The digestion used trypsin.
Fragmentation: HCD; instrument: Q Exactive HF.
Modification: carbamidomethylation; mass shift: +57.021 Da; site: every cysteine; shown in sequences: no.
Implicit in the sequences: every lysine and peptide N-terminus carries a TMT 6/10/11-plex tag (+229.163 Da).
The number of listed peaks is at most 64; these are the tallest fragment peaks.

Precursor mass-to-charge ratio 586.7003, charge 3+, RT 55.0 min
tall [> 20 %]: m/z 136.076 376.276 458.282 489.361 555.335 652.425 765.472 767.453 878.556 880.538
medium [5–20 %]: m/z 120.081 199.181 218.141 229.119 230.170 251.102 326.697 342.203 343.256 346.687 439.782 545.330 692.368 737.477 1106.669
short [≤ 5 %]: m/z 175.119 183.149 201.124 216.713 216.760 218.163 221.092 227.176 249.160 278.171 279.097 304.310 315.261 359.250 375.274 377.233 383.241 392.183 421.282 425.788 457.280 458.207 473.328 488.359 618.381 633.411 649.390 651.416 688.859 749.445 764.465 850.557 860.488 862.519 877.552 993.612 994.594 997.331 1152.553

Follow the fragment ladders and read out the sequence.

The precursor's neutral mass is 1757.079 Da, given m/z 586.7003 and charge 3+.

The y series goes from the C-terminus, and its starting value is water plus a proton (19.018):
y1 376.276: +357.258 = K(+229.16)
y2 489.361: +113.085 = L/I
y3 652.425: +163.064 = Y
y4 767.453: +115.028 = D
y5 880.538: +113.085 = L/I
y6 993.612: +113.074 = L/I
From the end of the y ladder to the whole peptide (MH+): 764.47 = an unassigned stretch

b series | from N-terminus | start H+ (1.007):
b1 343.256: +342.249 = L/I with the terminal +229.16
b2 458.282: +115.026 = D
b3 555.335: +97.053 = P
b5 765.472: +210.137 = a gap that fits L/I + P (order open)
b6 878.556: +113.084 = L/I
b8 1106.669: +228.113 = a gap that fits D + L/I, or E + V, or M + P (order open)
Remainder from the last b ion to MH+ minus water: 633.41 = an unassigned stretch

That gives LDP[210.137]LLDYLK; these steps do not settle the rest. Each L may be isoleucine.

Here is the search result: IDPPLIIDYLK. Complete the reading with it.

PL accounts for the 210.137 gap (calc. 210.137).
Total: 1757.074 Da calculated, 1757.079 Da from the precursor.

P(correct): 99%
Marked peaks: 765.472 (b5); 376.276 (y1); 458.282 (b2); 489.361 (y2); 767.453 (y4); 878.556 (b6); 652.425 (y3); 136.076 (immonium Y); 555.335 (b3); 880.538 (y5); 230.170 (whole tag); 1106.669 (b8); 737.477 (a5); 229.119 (ID internal); 199.181 (LI-CO internal); 251.102 (DY-CO internal); 343.256 (b1); 342.203 (IID internal); 850.557 (a6); 227.176 (LI internal); 201.124 (ID-CO internal); 993.612 (y6); 862.519 (y5-H2O); 315.261 (a1); 392.183 (IDY internal); 649.390 (PPLIID internal); 421.282 (PPLI internal); 359.250 (y1-NH3); 749.445 (y4-H2O); 279.097 (DY internal)